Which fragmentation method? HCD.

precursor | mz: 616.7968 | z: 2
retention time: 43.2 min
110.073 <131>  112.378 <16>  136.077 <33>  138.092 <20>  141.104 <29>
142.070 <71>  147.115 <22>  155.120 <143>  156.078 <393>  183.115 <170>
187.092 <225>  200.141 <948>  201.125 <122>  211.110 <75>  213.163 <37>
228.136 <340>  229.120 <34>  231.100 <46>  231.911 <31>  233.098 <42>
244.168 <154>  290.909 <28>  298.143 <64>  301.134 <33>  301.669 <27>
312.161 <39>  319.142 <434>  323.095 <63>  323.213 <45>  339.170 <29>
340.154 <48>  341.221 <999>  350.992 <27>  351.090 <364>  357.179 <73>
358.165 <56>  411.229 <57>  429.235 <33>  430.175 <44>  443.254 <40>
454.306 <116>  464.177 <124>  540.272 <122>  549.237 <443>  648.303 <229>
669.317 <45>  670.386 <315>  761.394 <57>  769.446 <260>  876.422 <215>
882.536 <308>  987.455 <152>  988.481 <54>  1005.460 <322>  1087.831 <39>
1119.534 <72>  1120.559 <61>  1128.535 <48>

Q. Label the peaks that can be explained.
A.
y1: 156.078
y2: 319.142
y4: 549.237
y5: 648.303
y6: 761.394
y7: 876.422
y8: 1005.460
b2: 228.136
b3: 357.179
y2-H2O: 301.134
y3-H2O: 430.175
y8-H2O: 987.455
b2-NH3: 211.110
b3-H2O: 339.170
b3-NH3: 340.154
a2: 200.141
internal-VT-H2O: 183.115
internal-VT: 201.125
internal-LV: 213.163
internal-DL: 229.120
internal-TE: 231.100
internal-LED: 358.165
internal-DLVT: 429.235
internal-LVTE: 443.254
Imm-H: 110.073
Imm-Y: 136.077

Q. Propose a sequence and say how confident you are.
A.
- NLEDLVTEYH (prob. 99%)

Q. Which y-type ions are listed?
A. y1, y2, y4, y5, y6, y7 and y8.